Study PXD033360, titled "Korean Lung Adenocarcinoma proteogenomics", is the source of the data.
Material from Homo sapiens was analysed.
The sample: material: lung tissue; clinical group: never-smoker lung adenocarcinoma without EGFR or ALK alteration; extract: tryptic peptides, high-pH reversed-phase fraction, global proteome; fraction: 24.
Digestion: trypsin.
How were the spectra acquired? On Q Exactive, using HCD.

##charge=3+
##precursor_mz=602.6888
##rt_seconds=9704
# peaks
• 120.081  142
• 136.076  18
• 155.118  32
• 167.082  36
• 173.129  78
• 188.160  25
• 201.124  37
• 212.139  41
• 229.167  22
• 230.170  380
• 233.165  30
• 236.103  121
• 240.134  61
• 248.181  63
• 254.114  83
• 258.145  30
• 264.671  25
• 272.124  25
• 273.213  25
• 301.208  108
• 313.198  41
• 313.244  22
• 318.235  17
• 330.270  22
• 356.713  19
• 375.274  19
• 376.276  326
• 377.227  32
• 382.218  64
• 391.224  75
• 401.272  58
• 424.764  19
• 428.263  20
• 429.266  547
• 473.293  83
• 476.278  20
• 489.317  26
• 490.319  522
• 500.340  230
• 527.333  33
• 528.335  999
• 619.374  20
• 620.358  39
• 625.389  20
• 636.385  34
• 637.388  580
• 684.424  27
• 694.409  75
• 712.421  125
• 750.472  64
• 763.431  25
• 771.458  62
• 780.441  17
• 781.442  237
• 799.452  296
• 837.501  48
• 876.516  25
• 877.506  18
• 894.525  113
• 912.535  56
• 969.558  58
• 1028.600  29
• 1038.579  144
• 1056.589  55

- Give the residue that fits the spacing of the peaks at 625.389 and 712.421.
  The difference is 87.032, which corresponds to serine (S), residue mass 87.032.

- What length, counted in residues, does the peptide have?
  The peptide is 13 residues long.

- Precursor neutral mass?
  By the relation M = (m/z − 1.00728) × 3, M is 1805.045 Da.

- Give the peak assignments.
  imm F 120.081, SL-CO internal 173.129, SL internal 201.124, cleaved tag 230.170, SLG-H2O internal 240.134, PSS-H2O internal 254.114, SLG internal 258.145, PSS internal 272.124, a1+ 273.213, b1+ 301.208, y1+ 376.276, a2+ 401.272, b2+ 429.266, y2-NH3+ 473.293, y2+ 490.319, a3+ 500.340, b3+ 528.335, y3-H2O+ 619.374, y3-NH3+ 620.358, b4+ 625.389, y3+ 637.388, a5+ 684.424, b5-H2O+ 694.409, b5+ 712.421, y4+ 750.472, a6+ 771.458, b6-H2O+ 781.442, b6+ 799.452, y5+ 837.501, y6-H2O+ 876.516, y6-NH3+ 877.506, y6+ 894.525, b7+ 912.535, b8+ 969.558, a9+ 1028.600, b9-H2O+ 1038.579, b9+ 1056.589

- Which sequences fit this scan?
  [TMT6plex]-AQVPSSLGSLFNK[TMT6plex]
Confidence: confident

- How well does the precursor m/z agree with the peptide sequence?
  The calculated value is m/z 602.6890, and the resulting error is -0.4 ppm.